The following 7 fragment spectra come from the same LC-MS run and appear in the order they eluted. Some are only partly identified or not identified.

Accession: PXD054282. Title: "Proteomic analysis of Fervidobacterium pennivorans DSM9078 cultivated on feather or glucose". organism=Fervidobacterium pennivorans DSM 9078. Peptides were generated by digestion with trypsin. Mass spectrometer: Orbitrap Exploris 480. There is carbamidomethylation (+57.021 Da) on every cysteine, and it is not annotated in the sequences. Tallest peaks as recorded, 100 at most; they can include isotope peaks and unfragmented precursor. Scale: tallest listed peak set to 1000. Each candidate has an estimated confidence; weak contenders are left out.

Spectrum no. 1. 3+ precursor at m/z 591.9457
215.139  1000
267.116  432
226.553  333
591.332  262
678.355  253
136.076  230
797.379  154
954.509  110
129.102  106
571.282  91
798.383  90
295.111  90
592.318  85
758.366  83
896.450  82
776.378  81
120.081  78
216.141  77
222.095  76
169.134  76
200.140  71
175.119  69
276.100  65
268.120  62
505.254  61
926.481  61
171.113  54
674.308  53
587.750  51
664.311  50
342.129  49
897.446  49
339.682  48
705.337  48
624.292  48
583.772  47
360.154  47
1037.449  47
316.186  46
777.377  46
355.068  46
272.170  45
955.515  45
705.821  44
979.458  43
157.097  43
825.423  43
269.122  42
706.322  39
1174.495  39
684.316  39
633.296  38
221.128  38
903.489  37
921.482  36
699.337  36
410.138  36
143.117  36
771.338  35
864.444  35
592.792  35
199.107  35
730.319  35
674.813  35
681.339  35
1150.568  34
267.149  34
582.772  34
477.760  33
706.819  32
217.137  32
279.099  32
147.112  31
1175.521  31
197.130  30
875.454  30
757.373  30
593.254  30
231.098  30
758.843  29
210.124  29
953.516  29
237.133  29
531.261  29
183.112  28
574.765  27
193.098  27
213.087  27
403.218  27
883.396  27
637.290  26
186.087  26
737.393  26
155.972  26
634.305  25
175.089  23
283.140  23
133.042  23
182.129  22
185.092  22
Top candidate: MYDNDGNKVHVGQTPV, probability 0.90
Mods: none; Explained intensity: 32%; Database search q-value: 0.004; Taxon: Fervidobacterium pennivorans
Ion assignments: 136.076 [Y immonium], 197.130 [y2-H2O], 215.139 [y2], 216.141 [y2 iso1], 267.116 [a2], 268.120 [a2 iso1], 295.111 [b2], 316.186 [y3], 410.138 [b3], 587.750 [b10^2], 637.290 [b11^2], 737.393 [y7], 771.338 [b14-H2O^2], 1174.495 [b10]

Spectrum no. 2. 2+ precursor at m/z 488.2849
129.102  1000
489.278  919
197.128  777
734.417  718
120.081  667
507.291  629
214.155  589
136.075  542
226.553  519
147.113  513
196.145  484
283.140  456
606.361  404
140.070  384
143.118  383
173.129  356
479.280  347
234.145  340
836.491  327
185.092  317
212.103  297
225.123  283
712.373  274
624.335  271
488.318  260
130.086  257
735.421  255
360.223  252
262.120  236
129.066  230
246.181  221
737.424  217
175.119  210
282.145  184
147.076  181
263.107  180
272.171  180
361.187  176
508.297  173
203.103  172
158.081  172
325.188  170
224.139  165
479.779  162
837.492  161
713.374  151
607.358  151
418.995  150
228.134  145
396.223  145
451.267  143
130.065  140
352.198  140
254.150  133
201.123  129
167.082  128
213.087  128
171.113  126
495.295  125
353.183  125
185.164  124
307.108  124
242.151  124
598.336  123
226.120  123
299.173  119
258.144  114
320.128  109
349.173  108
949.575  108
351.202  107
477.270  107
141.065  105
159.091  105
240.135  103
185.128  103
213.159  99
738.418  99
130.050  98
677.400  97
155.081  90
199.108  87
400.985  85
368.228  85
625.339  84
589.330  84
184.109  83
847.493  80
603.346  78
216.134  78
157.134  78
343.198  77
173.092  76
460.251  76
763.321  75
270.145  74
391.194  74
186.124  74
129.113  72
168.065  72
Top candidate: QLGAVFNVK, probability 0.99
Mods: none; Explained intensity: 41%; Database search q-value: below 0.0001; Taxon: Fervidobacterium pennivorans
Ion assignments: 120.081 [F immonium], 129.102 [y1-H2O], 130.086 [y1-NH3], 147.113 [y1], 214.155 [a2], 224.139 [b2-H2O], 225.123 [b2-NH3], 228.134 [internal-GAV], 242.151 [b2], 246.181 [y2], 254.150 [y4^2], 282.145 [b3-NH3], 299.173 [b3], 343.198 [y3-NH3], 352.198 [b4-H2O], 353.183 [b4-NH3], 360.223 [y3], 361.187 [internal-VFN], 451.267 [b5-H2O], 479.280 [prec-H2O^2], 479.779 [prec-H2O^2 iso1], 507.291 [y4], 508.297 [y4 iso1], 589.330 [y5-NH3], 598.336 [b6-H2O], 606.361 [y5], 607.358 [y5 iso1], 677.400 [y6], 712.373 [b7-H2O], 713.374 [b7-H2O iso1], 734.417 [y7], 735.421 [y7 iso1], 847.493 [y8]

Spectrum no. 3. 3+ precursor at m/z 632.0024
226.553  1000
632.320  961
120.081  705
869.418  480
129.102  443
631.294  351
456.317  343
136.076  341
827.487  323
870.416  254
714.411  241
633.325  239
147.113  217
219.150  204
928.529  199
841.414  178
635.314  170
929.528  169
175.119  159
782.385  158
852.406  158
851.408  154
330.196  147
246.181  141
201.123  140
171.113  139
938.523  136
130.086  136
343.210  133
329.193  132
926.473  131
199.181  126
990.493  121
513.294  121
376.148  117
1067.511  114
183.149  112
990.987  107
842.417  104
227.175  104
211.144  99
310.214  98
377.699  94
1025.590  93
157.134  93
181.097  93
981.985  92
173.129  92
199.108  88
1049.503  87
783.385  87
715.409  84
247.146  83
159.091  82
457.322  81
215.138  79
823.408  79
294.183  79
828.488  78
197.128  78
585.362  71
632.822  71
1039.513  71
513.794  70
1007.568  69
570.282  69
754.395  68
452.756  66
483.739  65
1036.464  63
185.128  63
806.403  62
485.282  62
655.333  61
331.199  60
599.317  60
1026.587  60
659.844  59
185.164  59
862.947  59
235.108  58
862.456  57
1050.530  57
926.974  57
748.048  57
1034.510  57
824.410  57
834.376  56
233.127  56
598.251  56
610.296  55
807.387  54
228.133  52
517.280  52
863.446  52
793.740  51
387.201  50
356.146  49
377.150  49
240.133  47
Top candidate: unknown

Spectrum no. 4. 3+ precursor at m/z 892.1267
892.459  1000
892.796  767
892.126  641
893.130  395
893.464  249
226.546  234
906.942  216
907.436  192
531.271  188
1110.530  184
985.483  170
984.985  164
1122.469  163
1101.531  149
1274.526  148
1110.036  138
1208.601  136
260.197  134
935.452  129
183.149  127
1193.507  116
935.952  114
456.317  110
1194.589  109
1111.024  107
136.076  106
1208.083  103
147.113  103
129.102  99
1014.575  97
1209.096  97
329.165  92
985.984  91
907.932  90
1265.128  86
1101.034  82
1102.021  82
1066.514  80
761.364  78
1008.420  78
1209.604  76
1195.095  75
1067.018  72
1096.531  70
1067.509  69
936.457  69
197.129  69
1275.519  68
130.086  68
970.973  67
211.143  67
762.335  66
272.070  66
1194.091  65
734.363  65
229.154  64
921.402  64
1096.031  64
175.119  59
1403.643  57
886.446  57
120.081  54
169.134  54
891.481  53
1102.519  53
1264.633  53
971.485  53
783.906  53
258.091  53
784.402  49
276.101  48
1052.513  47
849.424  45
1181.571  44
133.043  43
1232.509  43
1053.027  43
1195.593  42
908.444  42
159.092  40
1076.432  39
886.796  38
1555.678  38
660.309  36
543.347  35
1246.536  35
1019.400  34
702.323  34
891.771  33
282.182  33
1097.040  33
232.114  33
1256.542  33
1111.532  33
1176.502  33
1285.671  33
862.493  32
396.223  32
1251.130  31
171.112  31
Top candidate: SERNERPEIGWIVMDGVYSPVLK, probability 0.99
Mods: none; Explained intensity: 56%; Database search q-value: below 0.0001; Taxon: Fervidobacterium pennivorans
Ion assignments: 129.102 [y1-H2O], 130.086 [y1-NH3], 136.076 [Y immonium], 147.113 [y1], 159.092 [W immonium], 260.197 [y2], 456.317 [y4], 543.347 [y5], 734.363 [b12^2], 783.906 [b13^2], 784.402 [b13^2 iso1], 849.424 [b14^2], 862.493 [y8], 886.446 [prec-NH3^3], 892.126 [prec^3], 892.459 [prec^3 iso1], 892.796 [prec^3 iso2], 893.130 [prec^3 iso3], 906.942 [b15^2], 935.452 [b16^2], 935.952 [b16^2 iso1], 936.457 [b16^2 iso2], 984.985 [b17^2], 985.483 [b17^2 iso1], 985.984 [b17^2 iso2], 1066.514 [b18^2], 1067.018 [b18^2 iso1], 1101.034 [b19-H2O^2], 1101.531 [b19-NH3^2], 1110.036 [b19^2], 1110.530 [b19^2 iso1], 1111.024 [b19^2 iso2], 1111.532 [b19^2 iso3], 1208.083 [b21^2], 1264.633 [b22^2], 1265.128 [b22^2 iso1], 1285.671 [y22-NH3^2]

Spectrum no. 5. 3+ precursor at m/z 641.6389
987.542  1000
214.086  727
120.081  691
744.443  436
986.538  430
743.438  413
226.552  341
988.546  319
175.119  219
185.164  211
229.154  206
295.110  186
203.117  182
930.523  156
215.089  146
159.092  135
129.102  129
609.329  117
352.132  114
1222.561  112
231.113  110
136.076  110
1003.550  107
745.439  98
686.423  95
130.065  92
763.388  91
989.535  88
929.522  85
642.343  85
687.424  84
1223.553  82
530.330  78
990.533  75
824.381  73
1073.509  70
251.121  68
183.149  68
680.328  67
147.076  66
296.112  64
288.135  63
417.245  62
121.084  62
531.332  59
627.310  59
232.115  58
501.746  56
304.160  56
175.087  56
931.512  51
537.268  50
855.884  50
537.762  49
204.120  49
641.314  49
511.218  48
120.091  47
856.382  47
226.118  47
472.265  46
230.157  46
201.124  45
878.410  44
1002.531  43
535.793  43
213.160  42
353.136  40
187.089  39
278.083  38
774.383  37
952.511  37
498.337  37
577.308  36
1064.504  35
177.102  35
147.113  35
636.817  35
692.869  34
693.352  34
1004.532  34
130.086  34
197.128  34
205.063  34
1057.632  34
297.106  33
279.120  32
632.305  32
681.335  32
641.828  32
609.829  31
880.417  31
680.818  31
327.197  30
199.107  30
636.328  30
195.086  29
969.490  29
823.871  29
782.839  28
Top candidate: VLM(+15.99)GFHGTWDWSW(+15.99)IR, probability 0.70; none of these, probability 0.30
Ion assignments: 120.081 [F immonium], 121.084 [F immonium iso1], 159.092 [W immonium], 175.119 [y1], 185.164 [a2], 213.160 [b2], 472.265 [y3-H2O], 577.308 [y4], 763.388 [y5], 855.884 [y13^2], 856.382 [y13^2 iso1], 878.410 [y6], 1064.504 [y7], 1222.561 [y9]

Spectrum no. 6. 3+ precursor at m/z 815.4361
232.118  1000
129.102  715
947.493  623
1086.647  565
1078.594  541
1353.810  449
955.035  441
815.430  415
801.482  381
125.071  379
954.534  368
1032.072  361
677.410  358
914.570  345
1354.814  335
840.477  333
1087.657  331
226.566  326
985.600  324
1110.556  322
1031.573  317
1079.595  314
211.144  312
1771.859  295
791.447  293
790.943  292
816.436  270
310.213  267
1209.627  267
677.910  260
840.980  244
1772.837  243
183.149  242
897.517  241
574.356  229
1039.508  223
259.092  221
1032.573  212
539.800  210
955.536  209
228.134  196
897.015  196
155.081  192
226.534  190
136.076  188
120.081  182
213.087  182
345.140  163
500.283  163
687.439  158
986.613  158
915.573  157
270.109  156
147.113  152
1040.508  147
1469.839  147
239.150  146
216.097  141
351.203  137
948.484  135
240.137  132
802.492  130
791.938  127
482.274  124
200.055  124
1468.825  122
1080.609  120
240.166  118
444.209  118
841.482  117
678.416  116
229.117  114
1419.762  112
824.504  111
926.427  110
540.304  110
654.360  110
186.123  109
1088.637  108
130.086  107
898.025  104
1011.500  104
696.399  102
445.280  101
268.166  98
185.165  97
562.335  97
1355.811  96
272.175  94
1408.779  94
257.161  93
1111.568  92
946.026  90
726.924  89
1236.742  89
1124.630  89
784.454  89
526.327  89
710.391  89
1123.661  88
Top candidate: YSFGKVDEILNVPDLVEIQHK selected as M+1, probability 0.90
Mods: none; Explained intensity: 15%; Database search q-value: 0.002; Taxon: Fervidobacterium pennivorans
Ion assignments: 120.081 [F immonium], 129.102 [y1-H2O], 130.086 [y1-NH3], 136.076 [Y immonium], 147.113 [y1], 482.274 [y8-H2O^2], 539.800 [y9^2], 540.304 [y9^2 iso1], 654.360 [y5], 926.427 [b8], 1039.508 [b9], 1040.508 [b9 iso1], 1078.594 [y9], 1079.595 [y9 iso1]

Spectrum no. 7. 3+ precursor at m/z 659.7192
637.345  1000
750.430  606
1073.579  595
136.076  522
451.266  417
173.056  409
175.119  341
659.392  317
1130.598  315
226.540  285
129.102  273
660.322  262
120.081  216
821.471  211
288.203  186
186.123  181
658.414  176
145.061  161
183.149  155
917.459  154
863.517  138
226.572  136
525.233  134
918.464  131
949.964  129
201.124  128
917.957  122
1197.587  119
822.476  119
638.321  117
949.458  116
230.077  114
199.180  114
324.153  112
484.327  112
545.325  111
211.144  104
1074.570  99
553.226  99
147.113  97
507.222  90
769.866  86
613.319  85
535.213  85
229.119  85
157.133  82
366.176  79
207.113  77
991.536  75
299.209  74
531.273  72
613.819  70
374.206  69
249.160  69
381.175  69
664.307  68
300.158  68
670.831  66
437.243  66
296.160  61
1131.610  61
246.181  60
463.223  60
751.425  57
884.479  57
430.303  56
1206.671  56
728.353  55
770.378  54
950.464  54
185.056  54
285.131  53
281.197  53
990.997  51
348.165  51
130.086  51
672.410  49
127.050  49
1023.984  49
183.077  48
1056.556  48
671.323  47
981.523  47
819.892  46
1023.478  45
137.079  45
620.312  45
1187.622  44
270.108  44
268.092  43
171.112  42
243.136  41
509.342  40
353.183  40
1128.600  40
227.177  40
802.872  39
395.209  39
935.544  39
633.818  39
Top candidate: GKIPIYVGGTGLYIDALVK, probability 0.90
Mods: none; Explained intensity: 16%; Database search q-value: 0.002; Taxon: Fervidobacterium pennivorans
Ion assignments: 129.102 [y1-H2O], 130.086 [y1-NH3], 136.076 [Y immonium], 137.079 [Y immonium iso1], 147.113 [y1], 186.123 [b2], 246.181 [y2], 281.197 [b3-H2O], 299.209 [b3], 430.303 [y4], 509.342 [b5], 545.325 [y5], 672.410 [b6], 821.471 [y7], 822.476 [y7 iso1], 1206.671 [y12]